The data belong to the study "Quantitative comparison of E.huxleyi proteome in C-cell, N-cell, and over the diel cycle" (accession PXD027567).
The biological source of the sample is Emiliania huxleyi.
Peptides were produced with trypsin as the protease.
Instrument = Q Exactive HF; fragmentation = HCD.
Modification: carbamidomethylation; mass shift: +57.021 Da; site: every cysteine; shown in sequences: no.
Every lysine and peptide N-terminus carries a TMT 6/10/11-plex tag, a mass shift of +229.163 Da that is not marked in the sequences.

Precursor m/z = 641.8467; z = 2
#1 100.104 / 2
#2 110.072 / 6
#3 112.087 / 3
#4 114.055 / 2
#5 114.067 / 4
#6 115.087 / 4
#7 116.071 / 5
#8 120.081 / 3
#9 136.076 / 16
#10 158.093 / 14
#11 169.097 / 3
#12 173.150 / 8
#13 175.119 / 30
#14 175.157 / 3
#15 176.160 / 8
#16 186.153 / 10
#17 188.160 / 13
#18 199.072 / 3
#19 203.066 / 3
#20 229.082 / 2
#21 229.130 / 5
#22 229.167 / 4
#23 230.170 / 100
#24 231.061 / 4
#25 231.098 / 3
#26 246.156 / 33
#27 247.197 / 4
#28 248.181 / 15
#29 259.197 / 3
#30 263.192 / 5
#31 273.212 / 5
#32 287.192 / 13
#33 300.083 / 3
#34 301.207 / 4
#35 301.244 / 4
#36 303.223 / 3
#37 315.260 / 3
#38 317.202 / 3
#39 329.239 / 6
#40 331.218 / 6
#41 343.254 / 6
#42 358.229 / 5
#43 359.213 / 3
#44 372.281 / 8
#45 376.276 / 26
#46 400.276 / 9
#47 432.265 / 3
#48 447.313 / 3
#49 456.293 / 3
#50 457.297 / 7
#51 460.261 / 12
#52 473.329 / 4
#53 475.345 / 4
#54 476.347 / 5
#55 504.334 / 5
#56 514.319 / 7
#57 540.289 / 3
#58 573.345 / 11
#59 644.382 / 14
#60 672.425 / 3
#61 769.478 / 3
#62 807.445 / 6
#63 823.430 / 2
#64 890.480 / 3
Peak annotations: 175.119 y1, 246.156 y2, 823.430 y7, 331.218 b1, 460.261 b2, 573.345 b3, 644.382 b4, 807.445 b5, 158.093 y1-NH3, 229.130 y2-NH3, 890.480 b6-H2O, 303.223 a1, 432.265 a2, 112.087 imm(R-NH3), 136.076 imm(Y), 230.170 whole tag
What it could be:
- TELAYTEAR (99%)
Chemical formula: C53[13C]4H92N13[15N]O19; Monoisotopic mass: 1281.6768 Da; Error: +1.6 ppm; Share of listed intensity explained: 50%; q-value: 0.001; Neutral mass: 1281.679 Da
Probably mixed in: GLGGPPAGAK [z=2] - 376.276 y1, 400.276 b2, 447.313 y2, 457.297 b3, 504.334 y3, 514.319 b4, 672.425 y5, 769.478 y6